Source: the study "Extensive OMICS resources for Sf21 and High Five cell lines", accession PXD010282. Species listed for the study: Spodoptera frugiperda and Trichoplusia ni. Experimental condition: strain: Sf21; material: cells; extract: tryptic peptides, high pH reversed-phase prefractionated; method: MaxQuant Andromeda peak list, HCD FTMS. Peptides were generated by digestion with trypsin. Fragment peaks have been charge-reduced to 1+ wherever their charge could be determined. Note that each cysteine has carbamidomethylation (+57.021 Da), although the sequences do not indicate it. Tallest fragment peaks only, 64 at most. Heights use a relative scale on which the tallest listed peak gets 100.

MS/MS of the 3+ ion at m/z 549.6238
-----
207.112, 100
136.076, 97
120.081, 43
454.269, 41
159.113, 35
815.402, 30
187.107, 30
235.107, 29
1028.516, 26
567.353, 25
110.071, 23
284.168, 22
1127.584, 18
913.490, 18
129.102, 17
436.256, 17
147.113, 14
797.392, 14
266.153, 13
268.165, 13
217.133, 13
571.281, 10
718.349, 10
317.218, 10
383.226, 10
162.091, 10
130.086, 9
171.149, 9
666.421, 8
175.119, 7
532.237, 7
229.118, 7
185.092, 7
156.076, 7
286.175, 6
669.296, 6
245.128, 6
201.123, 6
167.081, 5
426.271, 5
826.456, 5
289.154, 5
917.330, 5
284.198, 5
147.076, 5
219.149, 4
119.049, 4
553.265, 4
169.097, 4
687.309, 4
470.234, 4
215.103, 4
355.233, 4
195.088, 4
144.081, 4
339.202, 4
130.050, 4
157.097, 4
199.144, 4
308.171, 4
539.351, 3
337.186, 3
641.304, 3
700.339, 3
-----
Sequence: SFVSVVDSCVLHGLK
Chance of being right: 99%
Mods: only the fixed ones | Error: -0.1 ppm | Matched intensity: 52% | Bond coverage: 9 of 14 | Neutral mass: 1645.850 Da
Ion assignments: 110.071: immonium H, 120.081: immonium F, 129.102: y1-H2O+, 130.086: y1-NH3+, 147.113: y1+, 159.113: y3++, 169.097: internal VS-H2O, 171.149: internal VV-CO, 187.107: internal VS, 195.088: internal HG, 199.144: internal VV, 207.112: a2+, 215.103: internal VD, 235.107: b2+, 268.165: internal VSV-H2O, 286.175: internal VSV, 308.171: internal LHG, 317.218: y3+, 567.353: y5+, 666.421: y6+, 826.456: y7+, 913.490: y8+, 1028.516: y9+, 1127.584: y10+